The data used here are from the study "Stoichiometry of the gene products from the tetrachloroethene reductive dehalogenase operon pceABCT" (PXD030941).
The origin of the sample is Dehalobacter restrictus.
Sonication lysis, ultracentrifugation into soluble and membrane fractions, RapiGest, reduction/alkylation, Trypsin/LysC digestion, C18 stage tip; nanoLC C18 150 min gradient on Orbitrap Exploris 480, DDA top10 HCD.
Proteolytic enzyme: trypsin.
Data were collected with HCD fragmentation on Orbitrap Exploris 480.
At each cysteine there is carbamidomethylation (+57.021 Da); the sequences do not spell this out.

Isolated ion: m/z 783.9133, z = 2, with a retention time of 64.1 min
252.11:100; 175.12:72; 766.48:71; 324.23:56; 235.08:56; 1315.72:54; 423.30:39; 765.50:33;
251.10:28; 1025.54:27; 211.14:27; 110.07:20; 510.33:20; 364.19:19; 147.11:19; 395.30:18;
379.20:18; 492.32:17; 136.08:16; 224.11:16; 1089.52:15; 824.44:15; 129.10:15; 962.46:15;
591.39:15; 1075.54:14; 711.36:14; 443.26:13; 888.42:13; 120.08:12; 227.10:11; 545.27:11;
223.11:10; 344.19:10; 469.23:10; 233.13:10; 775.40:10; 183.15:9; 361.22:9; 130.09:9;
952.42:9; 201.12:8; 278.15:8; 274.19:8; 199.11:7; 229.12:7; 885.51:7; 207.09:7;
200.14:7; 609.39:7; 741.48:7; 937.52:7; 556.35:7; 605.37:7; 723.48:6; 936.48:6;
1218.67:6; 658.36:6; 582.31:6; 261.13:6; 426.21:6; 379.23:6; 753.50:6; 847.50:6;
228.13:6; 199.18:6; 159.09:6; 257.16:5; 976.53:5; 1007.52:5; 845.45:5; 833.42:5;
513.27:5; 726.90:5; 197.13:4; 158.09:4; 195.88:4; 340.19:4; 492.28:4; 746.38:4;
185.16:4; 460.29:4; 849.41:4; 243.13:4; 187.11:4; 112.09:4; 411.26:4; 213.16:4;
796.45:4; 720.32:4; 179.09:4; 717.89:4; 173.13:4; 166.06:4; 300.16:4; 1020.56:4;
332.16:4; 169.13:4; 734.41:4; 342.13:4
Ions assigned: 147.11 is y(1); 278.15 is y(2); 379.20 is y(3); 492.28 is y(4); 605.37 is y(5); 734.41 is y(6); 847.50 is y(7); 976.53 is y(8); 1218.67 is y(10); 1315.72 is y(11); 658.36 is y(11)²⁺; 726.90 is y(12)²⁺; 252.11 is b(2); 720.32 is b(6); 833.42 is b(7); 962.46 is b(8); 1075.54 is b(9); 129.10 is y(1)-H2O; 130.09 is y(1)-NH3; 261.13 is y(2)-NH3; 717.89 is y(12)-H2O²⁺; 235.08 is b(2)-NH3; 224.11 is a(2); 775.40 is precursor-NH3²⁺; 340.19 is internal-PEL; 469.23 is internal-PELE; 582.31 is internal-PELEL; 711.36 is internal-PELELE; 110.07 is immonium H
Peptide: NHPELELELITMK - 99%
Elemental formula: C69H115N17O22S
Bonds covered: 11 of 12
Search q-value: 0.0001
Protein: Porphobilinogen deaminase (hemC, A0A857DMG3)
Location: 30-42
Organism: Dehalobacter restrictus
Stretches of unproven order: E4-L5